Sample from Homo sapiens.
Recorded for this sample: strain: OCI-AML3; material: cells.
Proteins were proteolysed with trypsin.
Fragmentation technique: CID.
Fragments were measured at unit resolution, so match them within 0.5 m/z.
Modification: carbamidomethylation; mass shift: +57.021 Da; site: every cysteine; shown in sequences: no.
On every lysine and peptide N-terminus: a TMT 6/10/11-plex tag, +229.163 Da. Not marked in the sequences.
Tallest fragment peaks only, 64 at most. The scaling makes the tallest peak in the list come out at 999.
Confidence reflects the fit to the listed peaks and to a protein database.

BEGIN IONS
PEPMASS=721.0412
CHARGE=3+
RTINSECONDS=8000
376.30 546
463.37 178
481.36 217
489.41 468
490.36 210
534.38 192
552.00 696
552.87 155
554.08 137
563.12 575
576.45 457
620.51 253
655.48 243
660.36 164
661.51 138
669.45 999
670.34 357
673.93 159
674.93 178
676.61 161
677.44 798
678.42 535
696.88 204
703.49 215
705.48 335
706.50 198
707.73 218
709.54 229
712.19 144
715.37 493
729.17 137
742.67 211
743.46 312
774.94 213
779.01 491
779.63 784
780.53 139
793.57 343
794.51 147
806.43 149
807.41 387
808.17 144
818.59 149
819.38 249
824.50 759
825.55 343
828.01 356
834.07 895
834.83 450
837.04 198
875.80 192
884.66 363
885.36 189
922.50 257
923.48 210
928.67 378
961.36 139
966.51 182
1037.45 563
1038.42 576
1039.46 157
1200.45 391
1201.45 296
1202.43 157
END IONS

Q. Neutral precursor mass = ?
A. 2160.102 Da, found by subtracting 1.00728 from the m/z and multiplying the difference by 3.

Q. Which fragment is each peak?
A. {"376.30": "y1 +K", "489.41": "y2 +I", "576.45": "y3 +S", "677.44": "y4 +T", "824.50": "y5 +F", "481.36": "y6++ +H", "563.12": "y7++ +Y", "620.51": "y8++ +D", "743.46": "y10++ +MD", "807.41": "b5", "922.50": "b6 +D", "1037.45": "b7 +D", "1200.45": "b8 +Y", "669.45": "b9++ +H", "793.57": "b11++ +FT", "837.04": "b12++ +S", "660.36": "y4-NH3 or b9-H2O++", "715.37": "precursor-H2O+++", "490.36": "y2 M+1", "825.55": "y5 M+1", "1201.45": "b8 M+1"}

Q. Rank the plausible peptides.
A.
  GFELMDDYHFTSIK, 0.99